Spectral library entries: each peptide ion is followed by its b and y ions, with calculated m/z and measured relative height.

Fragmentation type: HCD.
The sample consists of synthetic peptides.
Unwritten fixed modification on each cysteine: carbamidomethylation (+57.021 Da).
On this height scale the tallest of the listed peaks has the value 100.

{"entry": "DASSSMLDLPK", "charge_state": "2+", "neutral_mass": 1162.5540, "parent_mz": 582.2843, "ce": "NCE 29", "peakList": [[244.166,100.0,"y2"],[187.071,89.3,"b2"],[977.497,77.4,"y9"],[803.433,70.9,"y7"],[890.465,62.4,"y8"],[716.401,48.4,"y6"],[585.361,35.5,"y5"],[357.250,31.2,"y3"],[274.103,24.7,"b3"],[472.277,21.5,"y4"],[147.113,19.4,"y1"],[579.208,3.2,"b6"],[445.736,2.1,"y8^2"],[489.252,2.1,"y9^2"]]}

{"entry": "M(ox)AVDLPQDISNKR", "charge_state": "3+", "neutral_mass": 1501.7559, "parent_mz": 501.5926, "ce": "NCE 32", "peakList": [[479.259,100.0,"y8^2"],[732.400,35.0,"y6"],[504.289,33.0,"y4"],[957.511,25.0,"y8"],[535.801,19.0,"y9^2"],[617.373,17.0,"y5"],[219.080,16.0,"b2"],[593.315,14.0,"y10^2"],[860.458,12.0,"y7"],[642.849,11.0,"y11^2"],[318.148,10.0,"b3"],[309.190,8.0,"y5^2"],[546.259,8.0,"b5"],[433.175,7.0,"b4"],[175.119,6.0,"y1"],[678.367,5.0,"y12^2"],[417.257,4.0,"y3"],[430.733,4.0,"y7^2"],[252.648,3.0,"y4^2"],[366.704,3.0,"y6^2"],[303.214,2.0,"y2"],[1185.622,1.0,"y10"]]}

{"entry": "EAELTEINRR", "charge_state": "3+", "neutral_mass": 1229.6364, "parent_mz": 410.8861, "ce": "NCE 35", "peakList": [[394.722,100.0,"y6^2"],[451.264,60.0,"y7^2"],[515.786,40.0,"y8^2"],[175.119,31.0,"y1"],[279.677,25.0,"y4^2"],[344.198,22.0,"y5^2"],[551.304,9.0,"y9^2"],[201.087,6.0,"b2"],[445.263,3.0,"y3"],[558.347,3.0,"y4"],[788.437,3.0,"y6"],[223.135,2.0,"y3^2"]]}

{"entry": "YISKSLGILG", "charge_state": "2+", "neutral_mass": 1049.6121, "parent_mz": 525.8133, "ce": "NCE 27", "peakList": [[862.503,100.0,"b8"],[189.123,70.0,"y2"],[774.472,68.0,"y8"],[277.155,27.0,"b2"],[749.419,24.0,"b7"],[431.755,10.0,"b8^2"],[488.297,5.0,"b9^2"],[887.556,5.0,"y9"],[364.187,3.0,"b3"],[692.398,3.0,"b6"],[375.213,2.0,"b7^2"],[492.282,2.0,"b4"],[559.345,2.0,"y6"],[687.440,2.0,"y7"],[579.314,1.0,"b5"]]}

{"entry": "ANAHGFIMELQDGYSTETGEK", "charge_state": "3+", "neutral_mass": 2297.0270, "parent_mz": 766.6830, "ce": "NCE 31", "peakList": [[971.440,100.0,"b9"],[751.347,53.0,"y7"],[711.357,46.0,"b7"],[1086.459,45.0,"y10"],[598.273,32.0,"b6"],[434.225,30.0,"y4"],[842.398,28.0,"b8"],[664.315,21.0,"y6"],[333.177,15.0,"y3"],[914.410,15.0,"y8"],[1084.524,14.0,"b10"],[563.267,12.0,"y5"],[451.205,11.0,"b5"],[394.183,10.0,"b4"],[1214.517,10.0,"y11"],[486.219,9.0,"y9^2"],[147.113,7.0,"y1"],[186.087,3.0,"b2"],[276.155,3.0,"y2"],[1327.610,3.0,"b12"],[542.766,2.0,"b10^2"],[1212.583,2.0,"b11"],[1384.631,2.0,"b13"],[421.703,1.0,"b8^2"]]}

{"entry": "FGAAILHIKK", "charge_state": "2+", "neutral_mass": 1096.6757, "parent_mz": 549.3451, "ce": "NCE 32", "peakList": [[205.097,100.0,"b2"],[276.134,79.0,"b3"],[638.435,71.0,"y5"],[147.113,59.0,"y1"],[751.519,57.0,"y6"],[822.556,57.0,"y7"],[950.615,55.0,"y9"],[475.811,52.0,"y9^2"],[525.351,42.0,"y4"],[347.171,41.0,"b4"],[447.300,39.0,"y8^2"],[893.593,35.0,"y8"],[275.208,29.0,"y2"],[710.398,24.0,"b7"],[388.292,19.0,"y3"],[460.255,18.0,"b5"],[411.782,15.0,"y7^2"],[376.263,6.0,"y6^2"],[573.340,5.0,"b6"],[319.721,3.0,"y5^2"]]}

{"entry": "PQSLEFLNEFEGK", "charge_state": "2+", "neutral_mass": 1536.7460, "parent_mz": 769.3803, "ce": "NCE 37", "peakList": [[226.119,100.0,"b2"],[204.134,54.0,"y2"],[313.151,51.0,"b3"],[480.245,41.0,"y4"],[723.331,33.0,"y6"],[333.177,25.0,"y3"],[983.483,23.0,"y8"],[836.415,21.0,"y7"],[609.288,20.0,"y5"],[1312.642,17.0,"y11"],[555.277,13.0,"b5"],[1112.526,13.0,"y9"],[147.113,11.0,"y1"],[426.235,9.0,"b4"],[702.346,9.0,"b6"],[1225.610,7.0,"y10"],[1058.515,2.0,"b9"],[929.473,1.0,"b8"],[1440.701,1.0,"y12"]]}

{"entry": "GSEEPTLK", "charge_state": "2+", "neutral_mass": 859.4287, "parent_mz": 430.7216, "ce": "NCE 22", "peakList": [[458.297,100.0,"y4"],[716.383,83.0,"y6"],[587.340,64.0,"y5"],[145.061,39.0,"b2"],[402.211,22.0,"y7^2"],[147.113,14.0,"y1"],[260.197,12.0,"y2"],[358.695,11.0,"y6^2"],[229.652,10.0,"y4^2"],[274.103,7.0,"b3"],[714.330,6.0,"b7"],[361.245,5.0,"y3"]]}

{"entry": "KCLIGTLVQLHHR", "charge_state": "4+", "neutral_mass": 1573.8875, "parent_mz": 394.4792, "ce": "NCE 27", "peakList": [[395.228,100.0,"y6^2"],[402.217,56.0,"b3"],[451.770,42.0,"y7^2"],[562.321,38.0,"y4"],[690.379,38.0,"y5"],[530.804,36.0,"y9^2"],[449.237,33.0,"y3"],[312.178,32.0,"y2"],[175.119,30.0,"y1"],[345.693,19.0,"y5^2"],[789.448,17.0,"y6"],[673.370,13.0,"b6"],[572.323,12.0,"b5"],[502.293,10.0,"y8^2"],[289.133,9.0,"b2"],[515.301,9.0,"b4"],[225.122,5.0,"y3^2"],[281.664,5.0,"y4^2"],[301.515,3.0,"y7^3"],[902.532,3.0,"y7"]]}

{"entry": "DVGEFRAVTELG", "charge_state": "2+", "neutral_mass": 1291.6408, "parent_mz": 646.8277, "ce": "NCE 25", "peakList": [[1104.532,100.0,"b10"],[874.442,35.0,"b8"],[189.123,30.0,"y2"],[552.770,28.0,"b10^2"],[1078.553,28.0,"y10"],[215.103,19.0,"b2"],[975.489,18.0,"b9"],[892.489,12.0,"y8"],[609.312,11.0,"b11^2"],[419.214,8.0,"y4"],[488.248,6.0,"b9^2"],[272.124,4.0,"b3"],[318.166,4.0,"y3"],[401.167,4.0,"b4"],[437.725,4.0,"b8^2"],[775.373,4.0,"b7"],[745.420,3.0,"y7"],[1021.531,2.0,"y9"],[548.235,1.0,"b5"]]}

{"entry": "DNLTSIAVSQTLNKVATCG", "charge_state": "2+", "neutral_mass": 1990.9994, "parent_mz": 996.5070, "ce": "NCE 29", "peakList": [[236.070,100.0,"y2"],[337.118,64.6,"y3"],[230.077,49.0,"b2"],[1178.583,46.9,"y11"],[343.161,40.6,"b3"],[1348.689,29.2,"y13"],[444.209,26.0,"b4"],[1277.652,22.9,"y12"],[715.362,20.8,"b7"],[749.361,20.8,"y7"],[814.430,19.8,"b8"],[862.445,17.7,"y8"],[963.493,16.7,"y9"],[408.155,15.6,"y4"],[635.318,15.6,"y6"],[743.399,15.6,"b14^2"],[644.325,13.5,"b6"],[1091.551,13.5,"y10"],[531.241,9.4,"b5"],[828.452,7.3,"b16^2"]]}